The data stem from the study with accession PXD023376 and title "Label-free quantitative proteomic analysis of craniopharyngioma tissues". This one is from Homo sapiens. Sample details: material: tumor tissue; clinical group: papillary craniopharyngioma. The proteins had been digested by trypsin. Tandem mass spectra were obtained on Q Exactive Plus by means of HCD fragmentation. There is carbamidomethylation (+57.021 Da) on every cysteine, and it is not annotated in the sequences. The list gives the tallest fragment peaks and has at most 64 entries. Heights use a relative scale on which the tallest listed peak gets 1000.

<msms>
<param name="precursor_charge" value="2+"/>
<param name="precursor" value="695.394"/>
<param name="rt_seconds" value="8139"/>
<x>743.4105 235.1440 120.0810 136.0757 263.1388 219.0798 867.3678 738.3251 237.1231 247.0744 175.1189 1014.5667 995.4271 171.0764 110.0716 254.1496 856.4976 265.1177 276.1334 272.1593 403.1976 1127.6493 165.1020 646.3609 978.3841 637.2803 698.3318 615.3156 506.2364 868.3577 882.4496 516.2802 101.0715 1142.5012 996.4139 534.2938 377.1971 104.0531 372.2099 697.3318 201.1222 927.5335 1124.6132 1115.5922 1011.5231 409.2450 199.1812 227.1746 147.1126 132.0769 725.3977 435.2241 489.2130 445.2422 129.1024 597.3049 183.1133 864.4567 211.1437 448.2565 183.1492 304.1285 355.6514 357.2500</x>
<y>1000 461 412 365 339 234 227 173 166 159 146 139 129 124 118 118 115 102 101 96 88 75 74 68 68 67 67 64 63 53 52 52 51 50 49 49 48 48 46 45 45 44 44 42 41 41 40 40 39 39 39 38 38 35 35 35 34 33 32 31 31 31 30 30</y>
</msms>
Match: YVISAIPPTLGMK - high, 99%
Modifications: none; Molecular formula: C65H108N14O17S; Monoisotopic mass: 1388.7738 Da; Explained intensity: 50%; Bonds covered: 8 of 12; From protein: Amine oxidase [flavin-containing] B (MAOB, P27338); Position in protein: 259-271; Taxon: Homo sapiens; Stretches of unproven order: Y1-V2, P8-T9, L10-M12
Annotated peaks:
104.05: immonium M
129.10: y1-H2O
136.08: immonium Y
147.11: y1
183.11: internal IS-H2O
183.15: internal IP-CO
201.12: internal IS
211.14: internal IP
235.14: a2
254.15: internal ISA-H2O
263.14: b2
272.16: internal ISA
372.21: y7++
409.25: internal IPPT
445.24: b4-H2O
448.26: y4
516.28: b5-H2O
534.29: b5
597.30: internal PPTLGM
646.36: y6
725.40: y7-H2O
743.41: y7
856.50: y8
927.53: y9
1014.57: y10
1127.65: y11